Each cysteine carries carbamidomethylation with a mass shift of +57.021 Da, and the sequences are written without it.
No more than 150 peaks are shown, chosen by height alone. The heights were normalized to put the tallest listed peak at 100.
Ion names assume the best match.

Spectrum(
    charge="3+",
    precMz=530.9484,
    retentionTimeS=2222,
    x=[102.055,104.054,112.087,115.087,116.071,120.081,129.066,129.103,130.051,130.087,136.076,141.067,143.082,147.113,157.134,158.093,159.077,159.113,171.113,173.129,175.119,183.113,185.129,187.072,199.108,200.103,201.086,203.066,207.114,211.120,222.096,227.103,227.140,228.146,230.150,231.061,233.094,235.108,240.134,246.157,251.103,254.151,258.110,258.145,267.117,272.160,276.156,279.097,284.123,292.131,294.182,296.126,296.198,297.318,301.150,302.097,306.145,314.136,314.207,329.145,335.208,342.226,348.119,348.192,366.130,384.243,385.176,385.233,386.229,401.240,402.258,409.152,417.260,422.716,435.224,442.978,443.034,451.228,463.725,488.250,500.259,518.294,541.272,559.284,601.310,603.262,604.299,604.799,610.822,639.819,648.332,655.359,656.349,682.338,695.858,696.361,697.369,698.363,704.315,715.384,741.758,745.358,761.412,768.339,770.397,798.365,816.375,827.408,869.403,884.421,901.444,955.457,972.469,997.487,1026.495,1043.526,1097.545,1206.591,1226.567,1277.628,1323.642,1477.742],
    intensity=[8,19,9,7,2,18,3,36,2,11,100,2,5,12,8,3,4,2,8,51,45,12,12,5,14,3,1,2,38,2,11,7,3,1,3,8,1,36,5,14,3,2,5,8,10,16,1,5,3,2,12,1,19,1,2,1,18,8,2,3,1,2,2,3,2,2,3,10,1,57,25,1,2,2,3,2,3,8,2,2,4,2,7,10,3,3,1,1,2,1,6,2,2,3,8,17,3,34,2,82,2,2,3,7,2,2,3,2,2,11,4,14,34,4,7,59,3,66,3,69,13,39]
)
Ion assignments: 102.055 (imm. E), 112.087 (imm. R-17), 115.087 (internal AA-28), 129.066 (internal AG), 136.076 (imm. Y), 143.082 (internal AA), 157.134 (internal LA-28), 158.093 (y1-17), 159.077 (internal GE-28), 171.113 (internal PT-28), 173.129 (a2), 175.119 (y1), 183.113 (b2-18), 185.129 (internal LA), 187.072 (internal GE), 199.108 (internal PT), 200.103 (internal AAG), 207.114 (internal AY-28), 227.103 (internal EP), 228.146 (internal AR), 235.108 (internal AY), 254.151 (internal SLA-18), 258.110 (internal AGE), 272.160 (internal SLA), 284.123 (internal GEP), 296.126 (internal PTD-18), 296.198 (b3-18), 306.145 (internal AYA), 314.136 (internal PTD), 314.207 (b3), 329.145 (internal AAGE), 348.192 (internal LAY), 385.233 (y3-17), 402.258 (y3), 422.716 (y7^2+), 435.224 (internal SLAY), 451.228 (y8^2+), 500.259 (y4-17), 541.272 (internal PTDAR), 601.310 (y5-17), 695.858 (y13^2+), 698.363 (y6-17), 715.384 (y6), 827.408 (y7-17), 884.421 (y8-17), 901.444 (y8), 955.457 (y9-17), 1026.495 (y10-17), 1043.526 (y10), 1206.591 (y11), 1277.628 (y12), 1477.742 (y14)
Peptide: ISLAYAAGEPTDARR
Certainty: confident
Alternatives: none found
Theoretical neutral mass: 1589.8162 Da
Precursor mass error: +4.5 ppm
Bond coverage: 10 of 14
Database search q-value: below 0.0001
From protein: 2-hydroxyacyl-CoA dehydratase subunit D (fldB, A0A0B7GS50)
Protein positions: 103-117

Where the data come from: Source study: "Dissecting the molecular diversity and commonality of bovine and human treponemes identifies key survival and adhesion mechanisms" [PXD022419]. Sample details: material: cell pellet. Proteins were subjected to digestion with trypsin. Spectra from Q Exactive.